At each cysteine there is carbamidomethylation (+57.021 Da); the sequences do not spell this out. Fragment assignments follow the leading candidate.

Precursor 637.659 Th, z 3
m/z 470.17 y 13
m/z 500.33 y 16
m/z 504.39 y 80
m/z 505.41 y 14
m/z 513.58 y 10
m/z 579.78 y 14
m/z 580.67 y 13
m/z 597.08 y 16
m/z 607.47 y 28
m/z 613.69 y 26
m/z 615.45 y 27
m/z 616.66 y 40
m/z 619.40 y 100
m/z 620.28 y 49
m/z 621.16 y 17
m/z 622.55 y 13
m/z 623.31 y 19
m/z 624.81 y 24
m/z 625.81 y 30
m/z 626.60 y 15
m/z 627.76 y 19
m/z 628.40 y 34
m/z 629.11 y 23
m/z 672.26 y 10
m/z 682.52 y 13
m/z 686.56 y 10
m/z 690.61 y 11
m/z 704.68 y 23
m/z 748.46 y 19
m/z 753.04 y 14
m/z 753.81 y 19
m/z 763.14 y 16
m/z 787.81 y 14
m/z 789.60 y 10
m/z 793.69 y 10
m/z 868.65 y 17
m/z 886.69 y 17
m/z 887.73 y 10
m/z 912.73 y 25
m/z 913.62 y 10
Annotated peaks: y4 = 504.39; y8 = 912.73; y9^2 +L = 513.58; y11^2 +TV = 613.69; y14^2 +DIA = 763.14; b6 = 615.45; b7 +A = 686.56; b9 +TV = 886.69; b10^2 +L = 500.33; b14^2 = 704.68; b15^2 +P = 753.04; y4 13C = 505.41; b9 13C = 887.73; y8 13C = 913.62
Ranking: {"ASDLDIATVLGM[+15.9949]GFPPYK": "high"}
Mods: oxidation on M12
Molecular formula: C87H135N19O27S
Calculated monoisotopic mass: 1909.9496 Da
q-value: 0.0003

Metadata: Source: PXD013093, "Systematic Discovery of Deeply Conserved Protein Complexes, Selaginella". The sample derives from Selaginella moellendorffii. Sample details: run type: fraction series; material: green tissue; extract: native protein extract, size exclusion chromatography; fraction: SEC fraction 30. Proteolytic enzyme: trypsin. The peptides were measured on Orbitrap Fusion Lumos. Low-resolution MS/MS; allow 0.5 m/z on fragment masses.